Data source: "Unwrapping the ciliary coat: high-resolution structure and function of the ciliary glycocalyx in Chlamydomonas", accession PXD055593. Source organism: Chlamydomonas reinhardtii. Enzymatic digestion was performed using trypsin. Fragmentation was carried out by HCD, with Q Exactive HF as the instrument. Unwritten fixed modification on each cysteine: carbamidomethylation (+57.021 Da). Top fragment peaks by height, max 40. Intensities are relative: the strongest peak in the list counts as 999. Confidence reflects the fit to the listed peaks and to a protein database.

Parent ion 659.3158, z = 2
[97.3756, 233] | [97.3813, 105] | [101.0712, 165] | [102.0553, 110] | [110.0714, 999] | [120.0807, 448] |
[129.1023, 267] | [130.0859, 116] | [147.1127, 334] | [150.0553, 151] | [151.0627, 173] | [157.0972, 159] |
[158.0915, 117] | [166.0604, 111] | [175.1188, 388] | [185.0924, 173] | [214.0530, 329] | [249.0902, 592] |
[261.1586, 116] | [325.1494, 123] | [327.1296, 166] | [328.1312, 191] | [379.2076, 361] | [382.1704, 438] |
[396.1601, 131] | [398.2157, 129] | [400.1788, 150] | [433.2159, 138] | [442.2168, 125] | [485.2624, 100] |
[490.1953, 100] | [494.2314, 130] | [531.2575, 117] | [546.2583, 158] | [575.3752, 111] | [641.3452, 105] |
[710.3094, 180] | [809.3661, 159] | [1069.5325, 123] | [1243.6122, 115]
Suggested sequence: TM[+15.9949]FLVTDDGFR (confident)
Mods: oxidation on M2; Molecular formula: C58H88N14O19S; Share of listed intensity explained: 33%; Backbone bonds with an ion: 7 of 10; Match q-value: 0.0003; Protein: FAS1 domain-containing protein (CHLRE_09g394200v5, A0A2K3DDA0); Position in protein: 65-75; Protein's organism: Chlamydomonas reinhardtii
Labelled peaks: 120.0807: imm. F; 158.0915: y1-NH3; 175.1188: y1; 185.0924: b2-CH4SO; 249.0902: b2; 379.2076: y3; 396.1601: b3; 494.2314: y4; 710.3094: y6; 809.3661: y7; 1069.5325: y9